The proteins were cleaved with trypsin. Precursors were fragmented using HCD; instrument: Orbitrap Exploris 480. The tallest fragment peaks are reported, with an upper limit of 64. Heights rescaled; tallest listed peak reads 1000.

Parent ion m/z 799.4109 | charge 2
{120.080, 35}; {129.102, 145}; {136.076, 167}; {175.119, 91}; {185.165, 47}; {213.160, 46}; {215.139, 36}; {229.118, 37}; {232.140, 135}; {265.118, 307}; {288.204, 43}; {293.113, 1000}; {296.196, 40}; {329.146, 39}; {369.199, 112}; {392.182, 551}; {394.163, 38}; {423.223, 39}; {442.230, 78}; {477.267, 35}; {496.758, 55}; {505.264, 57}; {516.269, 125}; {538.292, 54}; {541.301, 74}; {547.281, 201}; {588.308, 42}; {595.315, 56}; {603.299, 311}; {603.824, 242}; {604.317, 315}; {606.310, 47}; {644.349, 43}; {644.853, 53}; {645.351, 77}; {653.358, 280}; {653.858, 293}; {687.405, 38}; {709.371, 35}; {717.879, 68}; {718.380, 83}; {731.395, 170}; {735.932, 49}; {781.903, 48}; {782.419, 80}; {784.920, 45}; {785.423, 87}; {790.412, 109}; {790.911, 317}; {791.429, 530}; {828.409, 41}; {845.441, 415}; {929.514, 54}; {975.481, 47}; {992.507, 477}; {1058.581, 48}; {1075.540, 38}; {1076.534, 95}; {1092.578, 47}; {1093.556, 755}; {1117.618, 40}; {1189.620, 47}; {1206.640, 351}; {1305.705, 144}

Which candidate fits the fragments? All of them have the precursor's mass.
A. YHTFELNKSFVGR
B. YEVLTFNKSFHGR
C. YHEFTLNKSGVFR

Candidate B: YEVLTFNKSFHGR. Count of matched b and y ions: 3 for A, 21 for B and 2 for C.

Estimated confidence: high
Ion assignments:
175.119: y1
232.140: y2
369.199: y3
516.269: y4
603.299: y5
731.395: y6
845.441: y7
423.223: y7++
992.507: y8
496.758: y8++
1093.556: y9
547.281: y9++
1206.640: y10
603.824: y10++
1305.705: y11
653.358: y11++
717.879: y12++
293.113: b2
392.182: b3
505.264: b4
606.310: b5
828.409: y7-NH3
975.481: y8-NH3
1075.540: y9-H2O
1076.534: y9-NH3
1189.620: y10-NH3
595.315: y10-NH3++
644.349: y11-H2O++
709.371: y12-NH3++
588.308: b5-H2O
265.118: a2
790.412: p-H2O++
185.165: internal-VL-CO
213.160: internal-VL
215.139: internal-LT
229.118: internal-EV
120.080: imm(F)
136.076: imm(Y)
644.853: y11-H2O++ M+1
645.351: y11-H2O++ M+2
653.858: y11++ M+1
718.380: y12++ M+1